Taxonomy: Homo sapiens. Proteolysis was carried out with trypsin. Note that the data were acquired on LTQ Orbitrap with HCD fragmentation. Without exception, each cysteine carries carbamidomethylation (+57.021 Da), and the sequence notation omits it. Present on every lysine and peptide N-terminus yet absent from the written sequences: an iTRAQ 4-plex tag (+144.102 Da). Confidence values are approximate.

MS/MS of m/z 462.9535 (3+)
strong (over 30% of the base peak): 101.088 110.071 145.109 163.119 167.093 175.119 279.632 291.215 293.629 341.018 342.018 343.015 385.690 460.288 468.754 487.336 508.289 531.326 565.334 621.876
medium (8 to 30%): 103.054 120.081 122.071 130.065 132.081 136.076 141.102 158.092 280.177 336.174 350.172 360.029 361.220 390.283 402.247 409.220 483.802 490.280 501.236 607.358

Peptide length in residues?
9 residues.

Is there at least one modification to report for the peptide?
Modifications to report: none.

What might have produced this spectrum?
LYSVHRPVK, firm

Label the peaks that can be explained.
Imm-H (110.071); Imm-Y (136.076); tag ion (145.109); y1 (291.215); internal-YSV (350.172); y2 (390.283); y7²⁺ (483.802); y3 (487.336); b3-H2O (490.280); b3 (508.289); y8²⁺ (565.334); b4 (607.358)

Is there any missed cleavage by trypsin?
None were missed.

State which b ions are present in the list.
b3 and b4.

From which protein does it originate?
Microfibrillar-associated protein 5 (MFAP5, Q13361), residues 94 to 102.

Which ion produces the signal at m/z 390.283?
At m/z 390.283 the ion is y2, which denotes the last 2 residues (VK), charge 1+.